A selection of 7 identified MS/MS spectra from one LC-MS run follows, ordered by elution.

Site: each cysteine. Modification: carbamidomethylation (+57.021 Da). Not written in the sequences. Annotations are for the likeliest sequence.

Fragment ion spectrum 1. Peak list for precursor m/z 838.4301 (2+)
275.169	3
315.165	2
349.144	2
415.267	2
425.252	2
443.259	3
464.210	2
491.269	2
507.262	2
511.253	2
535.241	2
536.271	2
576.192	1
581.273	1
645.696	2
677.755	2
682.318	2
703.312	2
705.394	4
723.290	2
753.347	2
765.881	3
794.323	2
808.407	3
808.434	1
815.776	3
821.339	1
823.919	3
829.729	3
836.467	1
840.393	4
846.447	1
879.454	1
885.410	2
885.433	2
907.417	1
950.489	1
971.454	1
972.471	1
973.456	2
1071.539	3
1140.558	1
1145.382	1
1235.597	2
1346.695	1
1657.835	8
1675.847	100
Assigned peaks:
precursor 1675.847
b6 705.394
b4 443.259
y2 275.169
b4-H2O 425.252
y5-NH3 682.318
a4 415.267
b10 1140.558
y11 1346.695
b8-NH3 846.447
y8 971.454
ID: KSNIYVSANYFNQK [very likely, 90%]
Error: +5.4 ppm; Intensity explained: 61%; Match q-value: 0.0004; Species: Flavobacterium johnsoniae; Order not fixed by the main ion series: K1-N3, Y5-V6, S7-Y10, F11-N12, Q13-K14

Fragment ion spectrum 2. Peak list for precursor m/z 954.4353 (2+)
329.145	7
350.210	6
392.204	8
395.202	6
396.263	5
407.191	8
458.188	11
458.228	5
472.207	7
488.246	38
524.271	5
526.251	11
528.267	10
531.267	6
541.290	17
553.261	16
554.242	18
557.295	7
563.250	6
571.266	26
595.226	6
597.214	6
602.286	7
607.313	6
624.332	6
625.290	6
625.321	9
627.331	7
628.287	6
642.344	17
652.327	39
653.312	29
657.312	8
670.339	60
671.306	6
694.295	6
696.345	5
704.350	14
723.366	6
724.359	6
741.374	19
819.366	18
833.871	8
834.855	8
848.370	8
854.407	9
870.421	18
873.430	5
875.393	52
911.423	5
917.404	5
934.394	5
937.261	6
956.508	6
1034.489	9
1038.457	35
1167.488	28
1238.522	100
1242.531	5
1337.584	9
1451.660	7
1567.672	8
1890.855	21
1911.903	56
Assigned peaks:
y11 1238.522
b6 670.339
y8 875.393
b6-H2O 652.327
y4 488.246
y9 1038.457
b6-NH3 653.312
y10 1167.488
b5 571.266
b7 741.374
b8 870.421
b5-NH3 554.242
a6 642.344
b5-H2O 553.261
y12 1337.584
VDN internal 329.145
y13 1451.660
y5 602.286
b7-H2O 723.366
b7-NH3 724.359
ID: ELVDNVAEYGDTNPDTR [near certain, 99%]
Error: +0.8 ppm; Intensity explained: 58%; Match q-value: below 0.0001; Species: Flavobacterium johnsoniae; Order not fixed by the main ion series: E1-D4, G10-T12, P14-R17

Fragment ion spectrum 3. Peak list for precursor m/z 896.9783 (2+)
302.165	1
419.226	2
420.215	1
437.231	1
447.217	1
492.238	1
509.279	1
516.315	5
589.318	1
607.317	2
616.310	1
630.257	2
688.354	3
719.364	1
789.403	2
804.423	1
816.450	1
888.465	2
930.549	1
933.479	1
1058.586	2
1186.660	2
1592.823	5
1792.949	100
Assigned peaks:
precursor 1792.949
y14 1592.823
y4 516.315
y6 688.354
y9 1058.586
b6 607.317
y10 1186.660
precursor-NH3 2+ 888.465
y7 816.450
b4-H2O 447.217
ID: SLTYAAQELKGDELVR [very likely, 90%]
Error: +3.0 ppm; Intensity explained: 87%; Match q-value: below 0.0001; Species: Flavobacterium johnsoniae; Order not fixed by the main ion series: S1-L2, T3-A6, E8-L9, G11-D12, E13-R16

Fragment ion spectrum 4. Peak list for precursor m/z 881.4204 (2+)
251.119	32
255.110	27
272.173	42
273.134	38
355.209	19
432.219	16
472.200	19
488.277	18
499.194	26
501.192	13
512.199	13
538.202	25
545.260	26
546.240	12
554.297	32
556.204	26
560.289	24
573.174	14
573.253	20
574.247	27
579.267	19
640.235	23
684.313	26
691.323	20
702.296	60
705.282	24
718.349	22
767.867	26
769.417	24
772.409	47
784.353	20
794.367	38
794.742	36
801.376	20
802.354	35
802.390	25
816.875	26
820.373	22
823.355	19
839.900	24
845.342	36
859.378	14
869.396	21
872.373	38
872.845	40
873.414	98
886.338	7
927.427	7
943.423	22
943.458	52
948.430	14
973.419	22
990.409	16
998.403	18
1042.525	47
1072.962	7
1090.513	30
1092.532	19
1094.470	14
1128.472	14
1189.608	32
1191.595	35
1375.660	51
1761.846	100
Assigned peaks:
precursor 1761.846
b6-H2O 702.296
y9 943.458
y12 1375.660
y7 772.409
y10 1042.525
y2 272.173
b7-NH3 802.354
y11 1189.608
b3-H2O 255.110
y14 2+ 802.390
b9-NH3 973.419
y8-NH3 869.396
b7-H2O 801.376
b5 573.253
y3-H2O 355.209
b8-NH3 859.378
ID: GTNNWFVGNVNGETPR [very likely, 90%]
Error: +1.8 ppm; Intensity explained: 36%; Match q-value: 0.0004; Species: Flavobacterium johnsoniae; Order not fixed by the main ion series: G1-T2, G8-N9, V10-T14, P15-R16

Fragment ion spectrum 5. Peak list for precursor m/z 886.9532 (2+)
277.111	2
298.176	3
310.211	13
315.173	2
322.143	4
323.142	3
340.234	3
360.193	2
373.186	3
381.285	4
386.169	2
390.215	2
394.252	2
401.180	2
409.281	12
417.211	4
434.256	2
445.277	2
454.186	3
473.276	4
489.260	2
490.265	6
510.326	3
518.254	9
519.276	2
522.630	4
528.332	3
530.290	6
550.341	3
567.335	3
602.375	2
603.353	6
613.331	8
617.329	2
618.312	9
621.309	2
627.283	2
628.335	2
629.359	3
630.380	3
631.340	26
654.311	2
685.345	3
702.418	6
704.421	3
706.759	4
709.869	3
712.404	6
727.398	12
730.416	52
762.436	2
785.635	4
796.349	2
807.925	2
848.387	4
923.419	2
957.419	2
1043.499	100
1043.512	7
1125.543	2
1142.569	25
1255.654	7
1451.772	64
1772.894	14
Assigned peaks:
y10 1043.499
y14 1451.772
b7 730.416
b6 631.340
y11 1142.569
PVL internal 310.211
PVLV internal 409.281
b5 518.254
y6 618.312
b6-H2O 613.331
y12 1255.654
a6 603.353
a7 702.418
a5 490.265
b7-H2O 712.404
b3 322.143
YPVL internal 473.276
GYPV internal 417.211
YPV internal 360.193
y12 2+ 628.335
y11-NH3 1125.543
b4-H2O 401.180
y15 2+ 807.925
ID: TGYPVLVPVNDPTGDTK [very likely, 90%]
Error: -4.2 ppm; Intensity explained: 73%; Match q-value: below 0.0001; Order not fixed by the main ion series: T1-G2, P4-V5, P8-D11, P12-K17

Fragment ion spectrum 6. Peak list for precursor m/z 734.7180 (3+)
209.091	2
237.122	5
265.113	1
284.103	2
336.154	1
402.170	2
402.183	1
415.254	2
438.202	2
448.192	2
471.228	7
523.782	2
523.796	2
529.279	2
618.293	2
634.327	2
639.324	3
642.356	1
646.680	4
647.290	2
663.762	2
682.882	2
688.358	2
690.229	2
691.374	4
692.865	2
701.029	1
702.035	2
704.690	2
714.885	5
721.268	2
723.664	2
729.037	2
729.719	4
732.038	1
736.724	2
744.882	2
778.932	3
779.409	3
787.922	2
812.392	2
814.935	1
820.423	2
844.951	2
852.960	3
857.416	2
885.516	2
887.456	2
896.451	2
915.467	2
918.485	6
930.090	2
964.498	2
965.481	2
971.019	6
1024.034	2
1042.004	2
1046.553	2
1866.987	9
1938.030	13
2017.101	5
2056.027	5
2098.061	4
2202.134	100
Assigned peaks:
precursor 2202.134
y17 1938.030
y16 1866.987
y8 918.485
b17 2+ 971.019
b18 2056.027
y13 2+ 714.885
a2 237.122
y17 3+ 646.680
y14 2+ 778.932
y9 2+ 523.796
precursor-NH3 3+ 729.037
y9 1046.553
b11-NH3 2+ 634.327
b3 336.154
ID: TYAYFKPGIDKVEISDLDK [very likely, 90%]
Error: +3.0 ppm; Intensity explained: 61%; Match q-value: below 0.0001; Species: Flavobacterium johnsoniae; Order not fixed by the main ion series: T1-Y2, Y4-F5, P7-D10, V12-L17

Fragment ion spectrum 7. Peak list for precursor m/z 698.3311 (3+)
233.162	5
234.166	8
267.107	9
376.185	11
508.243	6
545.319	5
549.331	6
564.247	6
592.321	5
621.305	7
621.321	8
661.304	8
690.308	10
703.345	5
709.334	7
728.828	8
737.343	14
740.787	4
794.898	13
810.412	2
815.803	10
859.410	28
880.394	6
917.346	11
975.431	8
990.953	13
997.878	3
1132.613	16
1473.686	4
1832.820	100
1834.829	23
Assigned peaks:
y15 1832.820
y14 2+ 859.410
y12 2+ 737.343
b3 376.185
y12-NH3 2+ 728.828
a2 233.162
y12 1473.686
y6 810.412
ID: IFDMLGASFDWYQRDTK [very likely, 90%]
Error: -0.4 ppm; Intensity explained: 47%; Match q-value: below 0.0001; Order not fixed by the main ion series: I1-F2, M4-L5, G6-W11, Y12-K17

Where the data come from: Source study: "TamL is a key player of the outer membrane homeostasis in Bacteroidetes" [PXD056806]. The sample originates from Flavobacterium johnsoniae. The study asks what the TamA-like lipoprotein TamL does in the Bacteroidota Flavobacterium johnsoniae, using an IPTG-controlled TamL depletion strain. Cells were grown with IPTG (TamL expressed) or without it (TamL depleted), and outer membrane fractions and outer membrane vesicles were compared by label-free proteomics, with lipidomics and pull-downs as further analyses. The sample: medium: CYE medium. Protease used: trypsin. Spectrometer: timsTOF Pro.